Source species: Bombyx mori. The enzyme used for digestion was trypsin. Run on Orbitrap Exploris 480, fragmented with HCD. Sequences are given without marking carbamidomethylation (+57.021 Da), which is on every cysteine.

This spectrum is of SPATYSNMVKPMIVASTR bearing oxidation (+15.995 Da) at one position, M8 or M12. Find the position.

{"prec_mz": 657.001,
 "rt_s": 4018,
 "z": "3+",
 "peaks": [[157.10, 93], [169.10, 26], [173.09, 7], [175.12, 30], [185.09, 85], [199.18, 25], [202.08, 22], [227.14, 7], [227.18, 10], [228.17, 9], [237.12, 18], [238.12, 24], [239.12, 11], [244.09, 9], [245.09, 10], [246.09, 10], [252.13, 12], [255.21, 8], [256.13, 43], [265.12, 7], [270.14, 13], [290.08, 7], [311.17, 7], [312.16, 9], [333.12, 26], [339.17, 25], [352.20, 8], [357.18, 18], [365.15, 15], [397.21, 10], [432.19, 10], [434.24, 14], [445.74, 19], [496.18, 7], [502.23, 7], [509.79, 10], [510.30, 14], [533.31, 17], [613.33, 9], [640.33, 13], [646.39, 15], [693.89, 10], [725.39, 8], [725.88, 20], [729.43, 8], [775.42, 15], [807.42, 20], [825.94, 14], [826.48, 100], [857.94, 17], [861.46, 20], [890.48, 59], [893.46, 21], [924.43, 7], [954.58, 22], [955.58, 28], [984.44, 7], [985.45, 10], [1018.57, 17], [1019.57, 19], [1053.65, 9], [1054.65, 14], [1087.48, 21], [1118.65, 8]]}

The modification sits at M12, so the peptide is SPATYSNMVKPM(ox)IVASTR. Judged by y8^2+ at 445.74, y8 at 890.48 and y9 at 1018.57, the fit is to M12 and not to M8.

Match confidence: 99%
Matched peaks:
175.12  y1
434.24  y4
533.31  y5
646.39  y6
890.48  y8
445.74  y8^2+
1018.57  y9
509.79  y9^2+
725.39  y13^2+
185.09  b2
256.13  b3
357.18  b4
775.42  y7-H2O
826.48  y8-CH4SO
954.58  y9-CH4SO
1053.65  y10-CH4SO
238.12  b3-H2O
339.17  b4-H2O
502.23  b5-H2O
157.10  a2
169.10  internal PA
173.09  internal AT
202.08  internal SN
228.17  internal VK
237.12  internal TY-CO
245.09  internal PM(ox)
246.09  internal NM
252.13  internal PAT-H2O
265.12  internal TY
270.14  internal PAT
333.12  internal SNM
365.15  internal YSN
432.19  internal SNMV
1019.57  y9 M+1